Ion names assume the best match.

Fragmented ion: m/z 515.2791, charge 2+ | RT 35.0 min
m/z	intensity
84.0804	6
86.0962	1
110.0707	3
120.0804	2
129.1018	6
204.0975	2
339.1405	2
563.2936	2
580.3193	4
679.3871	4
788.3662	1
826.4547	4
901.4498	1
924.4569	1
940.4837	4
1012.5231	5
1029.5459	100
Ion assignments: y2 (204.10), y7 (788.37), y8 (901.45), b5 (580.32), b6 (679.39), b7 (826.45), b5-NH3 (563.29), prec (1029.55), immonium K-NH3 (84.08), immonium L/I (86.10), immonium H (110.07), immonium F (120.08)
Best hit: KLSNHVFNA
ID confidence: confident
Formula: C46H72N14O13 | Precursor mass error: +3.2 ppm | Matched intensity: 88% | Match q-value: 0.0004 | Measured neutral mass: 1028.544 Da | Residues the ladder does not order: S3-H5, N8-A9

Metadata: The sample was taken from Homo sapiens. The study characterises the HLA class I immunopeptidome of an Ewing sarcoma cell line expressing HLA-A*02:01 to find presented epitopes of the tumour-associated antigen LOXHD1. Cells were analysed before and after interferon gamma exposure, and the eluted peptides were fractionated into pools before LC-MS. Experimental condition: run type: fraction series; strain: SK-N-MC expressing HLA-A*02:01; material: cells; health: Ewing sarcoma; treatment: untreated; extract: HLA class I peptides (bb7.2 immunoprecipitation); fraction: 5. No protease step here; the peptides were measured undigested. Acquired on Orbitrap Fusion.